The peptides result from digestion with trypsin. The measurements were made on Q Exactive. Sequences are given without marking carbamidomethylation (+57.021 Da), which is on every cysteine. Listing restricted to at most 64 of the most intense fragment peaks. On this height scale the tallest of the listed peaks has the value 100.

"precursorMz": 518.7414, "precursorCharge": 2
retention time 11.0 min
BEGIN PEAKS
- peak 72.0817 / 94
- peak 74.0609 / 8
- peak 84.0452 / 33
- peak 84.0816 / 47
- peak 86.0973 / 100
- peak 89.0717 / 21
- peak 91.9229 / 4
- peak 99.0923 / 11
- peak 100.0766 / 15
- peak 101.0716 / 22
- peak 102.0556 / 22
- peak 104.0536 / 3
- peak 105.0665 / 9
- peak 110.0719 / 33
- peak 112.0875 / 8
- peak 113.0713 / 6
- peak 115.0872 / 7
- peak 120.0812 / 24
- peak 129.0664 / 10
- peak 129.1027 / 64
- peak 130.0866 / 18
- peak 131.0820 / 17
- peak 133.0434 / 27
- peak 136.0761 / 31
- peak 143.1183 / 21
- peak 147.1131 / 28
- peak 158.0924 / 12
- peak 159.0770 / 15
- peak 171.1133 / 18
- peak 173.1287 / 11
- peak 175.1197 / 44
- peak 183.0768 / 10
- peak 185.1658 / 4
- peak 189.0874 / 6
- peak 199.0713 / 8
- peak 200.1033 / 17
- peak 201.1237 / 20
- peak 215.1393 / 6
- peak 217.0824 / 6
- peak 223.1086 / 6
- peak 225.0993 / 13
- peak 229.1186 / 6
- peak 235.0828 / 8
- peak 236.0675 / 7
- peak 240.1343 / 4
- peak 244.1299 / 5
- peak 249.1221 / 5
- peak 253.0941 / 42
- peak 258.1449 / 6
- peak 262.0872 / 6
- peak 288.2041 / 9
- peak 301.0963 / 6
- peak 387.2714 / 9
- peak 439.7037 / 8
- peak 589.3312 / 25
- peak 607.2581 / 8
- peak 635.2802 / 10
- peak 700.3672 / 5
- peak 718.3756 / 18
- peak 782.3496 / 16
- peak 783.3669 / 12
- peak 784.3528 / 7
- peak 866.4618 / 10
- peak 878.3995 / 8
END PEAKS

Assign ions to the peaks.
175.1197 [y1 +R]; 288.2041 [y2 +L]; 387.2714 [y3 +V]; 589.3312 [y5 +SD]; 718.3756 [y6 +E]; 878.3995 [y7 +C]; 439.7037 [y7++]; 159.0770 [b2 +AS]; 158.0924 [y1-NH3]; 700.3672 [y6-H2O]; 301.0963 [b3-H2O]; 131.0820 [a2]; 72.0817 [V immonium]; 84.0452 [E-H2O immonium]; 86.0973 [L/I immonium]; 102.0556 [E immonium]; 112.0875 [R-NH3 immonium]; 133.0434 [C(cam) immonium]

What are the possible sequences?
ASCESDVLR, confident, 99%